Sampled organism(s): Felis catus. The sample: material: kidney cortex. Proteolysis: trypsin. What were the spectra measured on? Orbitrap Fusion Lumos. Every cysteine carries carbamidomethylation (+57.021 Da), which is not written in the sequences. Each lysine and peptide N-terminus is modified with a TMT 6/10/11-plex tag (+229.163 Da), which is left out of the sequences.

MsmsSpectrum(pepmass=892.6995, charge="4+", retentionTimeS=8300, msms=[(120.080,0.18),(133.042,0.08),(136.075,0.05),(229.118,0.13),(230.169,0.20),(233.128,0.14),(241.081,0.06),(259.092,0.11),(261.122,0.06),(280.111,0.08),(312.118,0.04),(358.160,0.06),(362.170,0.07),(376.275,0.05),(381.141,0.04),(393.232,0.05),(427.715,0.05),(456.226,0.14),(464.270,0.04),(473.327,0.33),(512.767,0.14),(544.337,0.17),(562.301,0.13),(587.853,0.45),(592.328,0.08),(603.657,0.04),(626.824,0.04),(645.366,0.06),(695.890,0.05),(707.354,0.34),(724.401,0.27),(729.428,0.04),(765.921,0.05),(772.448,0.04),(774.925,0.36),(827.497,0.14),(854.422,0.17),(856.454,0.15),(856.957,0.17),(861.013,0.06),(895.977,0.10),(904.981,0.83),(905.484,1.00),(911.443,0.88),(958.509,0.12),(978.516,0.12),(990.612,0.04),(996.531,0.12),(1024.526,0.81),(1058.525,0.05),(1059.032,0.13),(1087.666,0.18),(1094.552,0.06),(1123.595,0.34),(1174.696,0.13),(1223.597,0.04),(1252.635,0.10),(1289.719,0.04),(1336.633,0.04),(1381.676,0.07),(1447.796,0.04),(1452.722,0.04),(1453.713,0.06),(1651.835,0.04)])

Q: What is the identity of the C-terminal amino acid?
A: K, lysine.

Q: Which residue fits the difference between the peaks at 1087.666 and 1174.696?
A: The residue matching the gap of 87.030 is serine (S), residue mass 87.032.

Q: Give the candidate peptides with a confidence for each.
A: YAQDFGLVEEACFPYTGTDSPCKPK - very high

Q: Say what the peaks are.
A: 905.484 is y(12)^2 isotope, 911.443 is b(6), 904.981 is y(12)^2, 1024.526 is b(7), 587.853 is y(6)^2, 774.925 is y(10)^2, 1123.595 is b(8), 707.354 is b(4), 473.327 is y(2), 724.401 is y(9)^2, 230.169 is cleaved tag, 1087.666 is y(5), 120.080 is Imm-F, 544.337 is y(5)^2, 856.957 is y(11)^2 isotope, 854.422 is b(5), 856.454 is y(11)^2, 233.128 is int. PY-CO, 1174.696 is y(6), 229.118 is int. VE, 978.516 is y(13)^2, 996.531 is a(7), 259.092 is int. EE, 895.977 is y(12)-H2O^2, 1252.635 is b(9), 592.328 is b(3), 133.042 is Imm-C(cam), 1381.676 is b(10), 362.170 is int. PYT, 645.366 is y(7)^2, 261.122 is int. PY, 1453.713 is b(11) isotope, 241.081 is int. EE-H2O, 358.160 is int. VEE, 393.232 is b(1), 136.075 is Imm-Y, 695.890 is y(8)^2, 376.275 is y(1), 765.921 is y(10)-H2O^2, 1058.525 is y(14)^2, 1289.719 is y(7), 464.270 is b(2), 990.612 is y(4), 1447.796 is y(9), 1452.722 is b(11), 603.657 is y(12)^3

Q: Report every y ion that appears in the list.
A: y1, y2, y4, y5, y6, y7, y8, y9, y10, y11, y12, y13 and y14.

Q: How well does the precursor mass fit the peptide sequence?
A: Error +0.5 ppm vs. calculated m/z 892.6990.

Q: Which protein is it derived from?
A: Dipeptidyl peptidase 1 (CTSC, A0ABI7Y3X7), residues 310 to 334.